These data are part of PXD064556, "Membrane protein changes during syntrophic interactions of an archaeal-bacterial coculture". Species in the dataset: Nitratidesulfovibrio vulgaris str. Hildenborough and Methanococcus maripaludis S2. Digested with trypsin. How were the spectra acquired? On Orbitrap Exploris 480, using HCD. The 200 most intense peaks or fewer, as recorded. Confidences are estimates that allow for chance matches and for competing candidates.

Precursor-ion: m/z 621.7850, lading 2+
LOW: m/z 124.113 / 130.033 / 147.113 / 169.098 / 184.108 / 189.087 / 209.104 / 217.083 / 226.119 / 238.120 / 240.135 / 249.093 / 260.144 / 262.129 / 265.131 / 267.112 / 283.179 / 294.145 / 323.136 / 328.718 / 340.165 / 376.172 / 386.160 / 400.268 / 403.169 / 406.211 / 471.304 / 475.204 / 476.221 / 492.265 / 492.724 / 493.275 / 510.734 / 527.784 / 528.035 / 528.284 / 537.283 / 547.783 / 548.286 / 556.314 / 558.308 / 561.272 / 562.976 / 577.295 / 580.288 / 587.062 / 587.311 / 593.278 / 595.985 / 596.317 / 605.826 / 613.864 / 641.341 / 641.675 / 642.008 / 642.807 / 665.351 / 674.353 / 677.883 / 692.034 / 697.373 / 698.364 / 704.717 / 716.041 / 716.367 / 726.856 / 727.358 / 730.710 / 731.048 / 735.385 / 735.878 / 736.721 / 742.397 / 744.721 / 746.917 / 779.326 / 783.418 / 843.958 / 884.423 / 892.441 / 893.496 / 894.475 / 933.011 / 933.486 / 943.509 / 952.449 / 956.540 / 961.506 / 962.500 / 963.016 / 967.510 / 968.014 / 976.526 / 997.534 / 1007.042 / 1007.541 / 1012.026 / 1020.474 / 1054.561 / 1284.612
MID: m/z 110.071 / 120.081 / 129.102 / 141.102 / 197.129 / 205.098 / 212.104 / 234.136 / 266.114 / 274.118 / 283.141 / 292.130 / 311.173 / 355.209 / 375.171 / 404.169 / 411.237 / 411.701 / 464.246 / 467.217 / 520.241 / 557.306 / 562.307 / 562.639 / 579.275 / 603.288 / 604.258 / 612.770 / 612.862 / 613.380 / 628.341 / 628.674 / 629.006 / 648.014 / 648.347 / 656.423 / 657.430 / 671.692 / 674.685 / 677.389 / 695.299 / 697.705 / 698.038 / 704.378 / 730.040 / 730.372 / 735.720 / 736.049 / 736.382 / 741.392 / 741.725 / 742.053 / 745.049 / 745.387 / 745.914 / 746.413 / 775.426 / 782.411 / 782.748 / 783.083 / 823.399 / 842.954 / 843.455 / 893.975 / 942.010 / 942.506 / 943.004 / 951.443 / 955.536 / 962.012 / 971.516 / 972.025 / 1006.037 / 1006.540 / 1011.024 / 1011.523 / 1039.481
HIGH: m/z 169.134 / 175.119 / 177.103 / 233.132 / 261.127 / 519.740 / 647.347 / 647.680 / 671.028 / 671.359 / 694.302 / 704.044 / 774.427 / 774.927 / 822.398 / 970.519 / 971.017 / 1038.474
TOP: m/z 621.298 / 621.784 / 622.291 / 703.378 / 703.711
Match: GFSEKDDTTSR
How sure: 99%
Modified residues: none
Calculated monoisotopic mass: 1241.5524 Da
Mass error: +2.4 ppm
Matched intensity: 25%
Bond coverage: 8 of 10
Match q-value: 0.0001
Identified fragments:
120.08: Imm-F
175.12: y1
177.10: a2
205.10: b2
274.12: b3-H2O
292.13: b3
411.70: y7(2+)
464.25: y4
467.22: y8-H2O(2+)
476.22: y8(2+)
510.73: y9-H2O(2+)
519.74: y9(2+)
520.24: y9(2+) M+1
579.28: y5
593.28: y10(2+)
621.78: parent(2+)
622.29: parent(2+) M+1
694.30: y6
695.30: y6 M+1
779.33: b7
822.40: y7
823.40: y7 M+1
951.44: y8
952.45: y8 M+1
1038.47: y9
1039.48: y9 M+1
Probably co-isolated: M[+15.9949]INPAGPTHGHEIRPSDGKAPKR, charge 4, m/z 621.33; its peaks: b2 261.13, b3 375.17, y3 400.27, y4 471.30, y6 656.42, y9 955.54